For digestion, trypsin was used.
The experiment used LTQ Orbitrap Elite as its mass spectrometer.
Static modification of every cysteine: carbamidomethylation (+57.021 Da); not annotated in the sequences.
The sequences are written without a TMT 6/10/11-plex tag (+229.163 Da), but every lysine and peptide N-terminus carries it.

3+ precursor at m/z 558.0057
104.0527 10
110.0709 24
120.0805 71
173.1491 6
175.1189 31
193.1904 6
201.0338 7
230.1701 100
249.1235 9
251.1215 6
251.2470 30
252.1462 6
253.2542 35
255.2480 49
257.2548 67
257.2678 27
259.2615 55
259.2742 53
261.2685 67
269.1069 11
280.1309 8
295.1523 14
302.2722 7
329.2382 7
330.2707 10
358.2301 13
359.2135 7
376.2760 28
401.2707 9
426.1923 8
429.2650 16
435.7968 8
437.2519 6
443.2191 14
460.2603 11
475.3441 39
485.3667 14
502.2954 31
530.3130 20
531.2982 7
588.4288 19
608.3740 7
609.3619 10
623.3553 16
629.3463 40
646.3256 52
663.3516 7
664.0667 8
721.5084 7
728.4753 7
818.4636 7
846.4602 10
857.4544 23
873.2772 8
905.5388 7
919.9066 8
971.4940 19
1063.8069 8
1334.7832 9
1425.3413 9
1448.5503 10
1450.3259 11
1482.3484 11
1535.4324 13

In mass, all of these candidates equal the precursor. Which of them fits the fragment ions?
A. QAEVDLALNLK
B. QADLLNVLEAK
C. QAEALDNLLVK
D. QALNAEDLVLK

The peptide is QAEALDNLLVK (C). Matching the b and y ions to the spectrum gives 3 for A, 3 for B, 8 for C and 5 for D.

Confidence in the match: firm
Assigned peaks:
376.2760,y1
475.3441,y2
588.4288,y3
358.2301,b1
429.2650,b2
629.3463,b4
857.4544,b6
971.4940,b7
401.2707,a2
530.3130,a3
230.1701,intact tag